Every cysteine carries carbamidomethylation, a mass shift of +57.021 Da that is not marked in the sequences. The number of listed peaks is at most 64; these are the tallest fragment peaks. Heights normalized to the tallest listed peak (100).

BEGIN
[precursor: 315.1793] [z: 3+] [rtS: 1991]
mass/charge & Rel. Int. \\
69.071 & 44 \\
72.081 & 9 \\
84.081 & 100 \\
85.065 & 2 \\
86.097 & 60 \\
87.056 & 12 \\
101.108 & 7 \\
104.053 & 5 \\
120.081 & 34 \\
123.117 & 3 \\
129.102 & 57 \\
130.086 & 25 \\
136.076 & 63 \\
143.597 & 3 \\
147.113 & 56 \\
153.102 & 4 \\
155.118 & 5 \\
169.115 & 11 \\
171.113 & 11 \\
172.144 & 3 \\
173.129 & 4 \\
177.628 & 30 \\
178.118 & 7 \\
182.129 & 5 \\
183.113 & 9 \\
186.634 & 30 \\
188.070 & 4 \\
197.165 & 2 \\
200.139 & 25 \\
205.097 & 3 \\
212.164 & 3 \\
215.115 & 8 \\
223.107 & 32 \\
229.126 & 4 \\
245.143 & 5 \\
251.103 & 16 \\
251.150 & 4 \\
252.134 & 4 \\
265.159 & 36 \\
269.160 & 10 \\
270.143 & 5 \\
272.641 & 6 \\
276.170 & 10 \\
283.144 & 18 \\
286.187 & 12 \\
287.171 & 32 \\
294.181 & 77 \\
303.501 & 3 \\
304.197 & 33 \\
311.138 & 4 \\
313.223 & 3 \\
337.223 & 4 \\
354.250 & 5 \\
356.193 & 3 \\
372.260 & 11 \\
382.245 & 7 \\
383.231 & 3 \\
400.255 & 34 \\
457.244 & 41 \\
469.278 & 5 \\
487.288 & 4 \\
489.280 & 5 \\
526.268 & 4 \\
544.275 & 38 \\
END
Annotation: 147.113 (y1 +K), 294.181 (y2 +F), 457.244 (y3 +Y), 229.126 (y3^2+), 544.275 (y4 +S), 272.641 (y4^2+), 200.139 (b2 +KA), 287.171 (b3 +S), 400.255 (b4 +I), 487.288 (b5 +S), 129.102 (y1-H2O), 130.086 (y1-NH3), 276.170 (y2-H2O), 526.268 (y4-H2O), 182.129 (b2-H2O), 183.113 (b2-NH3), 269.160 (b3-H2O), 270.143 (b3-NH3), 382.245 (b4-H2O), 383.231 (b4-NH3), 469.278 (b5-H2O), 101.108 (a1), 172.144 (a2), 372.260 (a4), 223.107 (internal SY-CO), 251.103 (internal SY), 283.144 (internal YF-CO), 311.138 (internal YF), 84.081 (imm K-NH3), 86.097 (imm L/I), 120.081 (imm F), 136.076 (imm Y)
Assignment: KASISYFK (confidence 99%)
Modified residues: none; Formula: C45H70N10O12; Monoisotopic mass: 942.5175 Da; Precursor mass error: -1.5 ppm; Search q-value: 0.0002; Species: Homo sapiens

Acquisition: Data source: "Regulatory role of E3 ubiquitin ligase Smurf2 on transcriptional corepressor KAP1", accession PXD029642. The analysed material came from Homo sapiens. Sample conditions: strain: HEK293T; material: cells; genotype: FLAG-KAP1 overexpression. The digesting enzyme was trypsin. Acquisition: HCD on Q Exactive.